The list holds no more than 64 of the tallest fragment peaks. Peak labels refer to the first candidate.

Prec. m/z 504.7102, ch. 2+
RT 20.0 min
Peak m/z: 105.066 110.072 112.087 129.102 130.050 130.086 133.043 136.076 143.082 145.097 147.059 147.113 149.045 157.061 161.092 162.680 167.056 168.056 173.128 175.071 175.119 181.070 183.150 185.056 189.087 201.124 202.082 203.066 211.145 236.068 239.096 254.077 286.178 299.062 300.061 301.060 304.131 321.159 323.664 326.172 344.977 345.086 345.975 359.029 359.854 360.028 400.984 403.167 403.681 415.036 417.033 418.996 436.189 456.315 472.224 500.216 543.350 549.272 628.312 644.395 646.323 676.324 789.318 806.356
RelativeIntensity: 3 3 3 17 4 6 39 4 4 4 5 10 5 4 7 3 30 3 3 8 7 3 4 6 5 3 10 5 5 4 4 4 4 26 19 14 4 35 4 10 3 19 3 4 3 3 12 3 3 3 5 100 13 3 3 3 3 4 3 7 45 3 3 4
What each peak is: 147.113 y1, 321.159 y2, 436.189 y3, 549.272 y4, 646.323 y5, 323.664 y5(2+), 806.356 y6, 403.681 y6(2+), 203.066 b2, 129.102 y1-H2O, 130.086 y1-NH3, 304.131 y2-NH3, 628.312 y5-H2O, 185.056 b2-H2O, 345.086 b3-H2O, 175.071 a2, 326.172 int PLD, 403.167 int LDC(pam), 500.216 int PLDC(pam), 133.043 C(cam) immonium
Best hit: DSC(cam)PLDC(pam)K [90%]
Modifications: carbamidomethylation on C3 and propionamide on C7
Calculated monoisotopic mass: 1007.4052 Da
Precursor error: +0.6 ppm
Bonds covered: 6 of 7
Organism: Homo sapiens
Measured neutral mass: 1007.406 Da

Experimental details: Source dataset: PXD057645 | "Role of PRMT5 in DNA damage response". Organism of origin: Homo sapiens. The digest was prepared with trypsin. The peptide ions were fragmented by HCD; the mass spectrometer was Orbitrap Exploris 240.